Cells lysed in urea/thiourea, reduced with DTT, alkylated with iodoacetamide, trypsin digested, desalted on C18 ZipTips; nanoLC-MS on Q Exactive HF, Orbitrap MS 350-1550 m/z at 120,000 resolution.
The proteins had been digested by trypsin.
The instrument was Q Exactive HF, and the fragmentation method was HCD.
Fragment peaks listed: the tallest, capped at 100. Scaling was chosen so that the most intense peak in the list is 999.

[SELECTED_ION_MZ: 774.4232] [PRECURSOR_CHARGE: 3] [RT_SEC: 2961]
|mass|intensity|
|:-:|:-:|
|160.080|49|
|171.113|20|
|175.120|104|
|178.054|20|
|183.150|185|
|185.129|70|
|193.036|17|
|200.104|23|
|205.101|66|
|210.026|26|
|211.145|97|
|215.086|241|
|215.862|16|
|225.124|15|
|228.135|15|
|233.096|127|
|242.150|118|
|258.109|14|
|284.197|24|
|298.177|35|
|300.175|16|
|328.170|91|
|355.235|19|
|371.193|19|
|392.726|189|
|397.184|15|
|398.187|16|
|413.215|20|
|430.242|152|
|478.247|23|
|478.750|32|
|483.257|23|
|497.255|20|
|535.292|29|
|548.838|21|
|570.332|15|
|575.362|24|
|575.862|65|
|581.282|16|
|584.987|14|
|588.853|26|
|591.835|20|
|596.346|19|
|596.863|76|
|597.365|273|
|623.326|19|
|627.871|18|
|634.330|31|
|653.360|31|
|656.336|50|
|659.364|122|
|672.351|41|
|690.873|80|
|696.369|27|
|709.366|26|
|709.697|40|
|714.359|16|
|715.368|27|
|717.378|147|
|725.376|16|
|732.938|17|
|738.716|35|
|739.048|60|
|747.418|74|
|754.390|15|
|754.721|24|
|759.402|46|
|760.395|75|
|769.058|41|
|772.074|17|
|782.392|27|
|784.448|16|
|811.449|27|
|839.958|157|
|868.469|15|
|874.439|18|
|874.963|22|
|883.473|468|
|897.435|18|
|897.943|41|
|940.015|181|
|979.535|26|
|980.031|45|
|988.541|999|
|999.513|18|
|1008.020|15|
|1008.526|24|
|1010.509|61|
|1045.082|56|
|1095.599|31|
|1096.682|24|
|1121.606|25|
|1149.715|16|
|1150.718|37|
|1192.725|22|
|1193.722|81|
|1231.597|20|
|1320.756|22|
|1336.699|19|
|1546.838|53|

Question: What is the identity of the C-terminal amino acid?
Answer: R, that is, arginine.

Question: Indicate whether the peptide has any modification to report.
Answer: No modifications to list.

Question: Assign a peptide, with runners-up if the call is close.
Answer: {"MTIPLSGQIITRPAWPEPSAR": 0.99}

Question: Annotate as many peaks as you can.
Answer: 175.120: y1, 430.242: y4, 656.336: y6, 1010.509: y9, 634.330: y11^2, 690.873: y12^2, 747.418: y13^2, 811.449: y14^2, 839.958: y15^2, 883.473: y16^2, 940.015: y17^2, 988.541: y18^2, 659.364: y18^3, 1045.082: y19^2, 1095.599: y20^2, 233.096: b2, 413.215: y4-17, 874.963: y16-17^2, 979.535: y18-18^2, 980.031: y18-17^2, 215.086: b2-18, 328.170: b3-18, 205.101: a2, 183.150: internal-IP-28, 211.145: internal-IP, 242.150: internal-QI, 298.177: internal-PLS, 355.235: internal-QII, 483.257: internal-PLSGQ, 596.346: internal-PLSGQI